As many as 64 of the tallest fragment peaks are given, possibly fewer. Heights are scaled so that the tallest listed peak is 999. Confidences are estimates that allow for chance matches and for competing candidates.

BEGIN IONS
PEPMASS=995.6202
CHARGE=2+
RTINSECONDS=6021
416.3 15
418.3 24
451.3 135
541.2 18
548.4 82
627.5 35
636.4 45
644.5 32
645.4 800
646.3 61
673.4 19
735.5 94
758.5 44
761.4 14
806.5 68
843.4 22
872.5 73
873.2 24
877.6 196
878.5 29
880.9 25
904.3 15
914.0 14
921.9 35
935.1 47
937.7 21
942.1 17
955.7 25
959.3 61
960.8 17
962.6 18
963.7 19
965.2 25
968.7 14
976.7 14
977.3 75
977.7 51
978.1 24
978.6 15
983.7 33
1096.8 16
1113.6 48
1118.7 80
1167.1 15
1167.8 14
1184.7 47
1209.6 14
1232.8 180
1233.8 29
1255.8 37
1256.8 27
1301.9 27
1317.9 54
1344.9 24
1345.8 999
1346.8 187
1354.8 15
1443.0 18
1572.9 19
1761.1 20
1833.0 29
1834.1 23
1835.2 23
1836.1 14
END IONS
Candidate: (tmtpro)-LAFVAALQNLPPK(tmtpro) 99%
Mods: a TMTpro tag on the N-terminus and a TMTpro tag on K13
Molecular formula: C82[13C]14H158N18[15N]4O22
Precursor mass error: -0.7 ppm
Intensity explained: 78%
Bond coverage: 10 of 12
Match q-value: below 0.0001
From protein: RNA polymerase sigma-70 factor (KY5_5026c, A0A291QEY7)
Residues: 135-147
Order taken from the database: A2-F3, L7-Q8
Peak annotations:
y1: 451.3
y2: 548.4
y3: 645.4
y4: 758.5
y5: 872.5
y7: 1113.6
y8: 1184.7
y9: 1255.8
b1: 418.3
b3: 636.4
b4: 735.5
b5: 806.5
b6: 877.6
b8: 1118.7
b9: 1232.8
b10: 1345.8
y3-H2O: 627.5
y6-NH3: 983.7
a10: 1317.9
y3+i: 646.3
b6+i: 878.5
b9+i: 1233.8
y9+i: 1256.8
b10+i: 1346.8

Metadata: The sample comes from Streptomyces formicae. Experimental condition: material: whole-cell biomass; medium: SFM agar; time: 5 days growth. Protease: trypsin. Peptides were fragmented with CID and the spectra were recorded on Orbitrap Eclipse. Fragments were measured at unit resolution, so match them within 0.5 m/z.